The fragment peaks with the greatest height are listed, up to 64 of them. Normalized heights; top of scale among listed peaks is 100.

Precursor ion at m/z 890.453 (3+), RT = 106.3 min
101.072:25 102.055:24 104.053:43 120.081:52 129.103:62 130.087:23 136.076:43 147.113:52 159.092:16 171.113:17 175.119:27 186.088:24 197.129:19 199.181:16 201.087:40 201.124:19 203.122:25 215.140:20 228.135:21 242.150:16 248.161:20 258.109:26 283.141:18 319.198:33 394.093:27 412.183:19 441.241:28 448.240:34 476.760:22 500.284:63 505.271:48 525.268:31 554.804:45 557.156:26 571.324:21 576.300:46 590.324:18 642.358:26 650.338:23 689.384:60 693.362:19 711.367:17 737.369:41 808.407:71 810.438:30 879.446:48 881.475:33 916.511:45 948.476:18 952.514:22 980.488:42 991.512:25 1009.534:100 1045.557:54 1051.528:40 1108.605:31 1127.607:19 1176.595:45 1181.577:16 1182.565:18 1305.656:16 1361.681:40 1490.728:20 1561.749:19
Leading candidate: VPGGAELSVAAGVAEGQMENILQEATK, probability 98%
Formula: C113H189N31O41S
Monoisotopic mass: 2668.3378 Da
Matched intensity: 56%
Cleavages seen: 18 of 26
Precursor neutral mass: 2668.337 Da
Annotated peaks:
imm. Q: 101.07
imm. E: 102.06
imm. M: 104.05
y1-H2O: 129.10
y1-NH3: 130.09
y1: 147.11
internal VA: 171.11
internal GQ: 186.09
b2: 197.13
internal AE: 201.09
internal LS: 201.12
internal NI: 228.14
internal LQ: 242.15
y2: 248.16
internal QE: 258.11
internal PGGA: 283.14
y3: 319.20
internal PGGAE: 412.18
y4: 448.24
internal PGGAEL: 525.27
y5: 576.30
y6: 689.38
b8-H2O: 693.36
b8: 711.37
b9: 810.44
b10: 881.48
y8: 916.51
b11: 952.51
b12: 1009.53
y9: 1045.56
b13: 1108.61
y10: 1176.60
y12: 1361.68
y13: 1490.73
y14: 1561.75

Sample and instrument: The sample was taken from Homo sapiens. Protease: trypsin. Fragmentation was carried out by HCD.